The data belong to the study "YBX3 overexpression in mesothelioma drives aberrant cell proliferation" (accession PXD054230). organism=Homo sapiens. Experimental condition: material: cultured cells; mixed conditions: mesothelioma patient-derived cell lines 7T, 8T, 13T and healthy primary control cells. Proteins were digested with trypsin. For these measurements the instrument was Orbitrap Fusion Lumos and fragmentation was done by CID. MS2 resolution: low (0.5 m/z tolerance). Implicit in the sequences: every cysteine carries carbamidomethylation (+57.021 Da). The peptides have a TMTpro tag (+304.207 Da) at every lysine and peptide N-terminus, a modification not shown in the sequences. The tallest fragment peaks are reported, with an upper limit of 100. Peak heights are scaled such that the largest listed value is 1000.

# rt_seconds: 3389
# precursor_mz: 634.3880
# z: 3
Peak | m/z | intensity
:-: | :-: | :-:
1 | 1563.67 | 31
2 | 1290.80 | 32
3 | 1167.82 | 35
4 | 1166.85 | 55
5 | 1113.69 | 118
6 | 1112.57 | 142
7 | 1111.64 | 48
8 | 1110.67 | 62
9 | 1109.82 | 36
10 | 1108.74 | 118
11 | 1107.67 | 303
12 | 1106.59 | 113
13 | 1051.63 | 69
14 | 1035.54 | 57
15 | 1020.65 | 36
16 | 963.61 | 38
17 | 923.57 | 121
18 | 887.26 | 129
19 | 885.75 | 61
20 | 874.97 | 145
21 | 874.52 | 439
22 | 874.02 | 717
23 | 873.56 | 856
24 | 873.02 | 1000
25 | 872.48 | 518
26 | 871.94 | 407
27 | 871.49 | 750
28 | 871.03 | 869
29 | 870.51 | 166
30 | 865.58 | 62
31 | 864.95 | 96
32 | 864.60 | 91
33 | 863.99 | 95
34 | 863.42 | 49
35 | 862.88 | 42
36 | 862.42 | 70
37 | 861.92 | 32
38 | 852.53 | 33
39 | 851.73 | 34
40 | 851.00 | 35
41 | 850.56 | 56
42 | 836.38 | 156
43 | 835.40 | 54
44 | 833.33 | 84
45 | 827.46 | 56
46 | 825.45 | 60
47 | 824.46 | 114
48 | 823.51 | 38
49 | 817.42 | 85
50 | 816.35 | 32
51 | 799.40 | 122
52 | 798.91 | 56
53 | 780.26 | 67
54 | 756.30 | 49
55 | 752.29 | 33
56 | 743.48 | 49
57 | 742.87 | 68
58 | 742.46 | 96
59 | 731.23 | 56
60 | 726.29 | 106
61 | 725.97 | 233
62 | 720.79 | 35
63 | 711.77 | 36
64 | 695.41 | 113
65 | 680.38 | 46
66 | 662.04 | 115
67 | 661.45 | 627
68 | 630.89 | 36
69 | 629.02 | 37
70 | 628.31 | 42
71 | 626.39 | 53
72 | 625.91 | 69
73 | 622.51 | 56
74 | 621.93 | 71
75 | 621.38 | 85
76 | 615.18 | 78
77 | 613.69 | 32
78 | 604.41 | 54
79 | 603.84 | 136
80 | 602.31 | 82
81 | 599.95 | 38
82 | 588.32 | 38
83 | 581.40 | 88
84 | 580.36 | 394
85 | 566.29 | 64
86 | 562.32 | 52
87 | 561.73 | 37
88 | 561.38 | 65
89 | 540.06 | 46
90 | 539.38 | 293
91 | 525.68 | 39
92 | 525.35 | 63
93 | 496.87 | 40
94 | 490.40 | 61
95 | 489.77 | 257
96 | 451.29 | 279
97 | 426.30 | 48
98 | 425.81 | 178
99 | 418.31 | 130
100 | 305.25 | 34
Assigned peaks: 451.29 is y1, 580.36 is y2, 695.41 is y3, 824.46 is y4, 923.57 is y5, 1051.63 is y6, 742.46 is y7^2, 418.31 is b1, 850.56 is b2, 425.81 is b2^2, 539.38 is b4^2, 603.84 is b5^2, 661.45 is b6^2, 725.97 is b7^2, 581.40 is y2 13C, 825.45 is y4 13C
Candidate: LKQVEDEK, probability 99%
Theoretical neutral mass: 1900.1451 Da
Precursor mass error: -1.5 ppm
Share of listed intensity explained: 22%
Cleavages seen: 7 of 7
Protein: Myosin-9 (MYH9, P35579)
Protein positions: 1331-1338
Organism: Homo sapiens
Order not fixed by the main ion series: none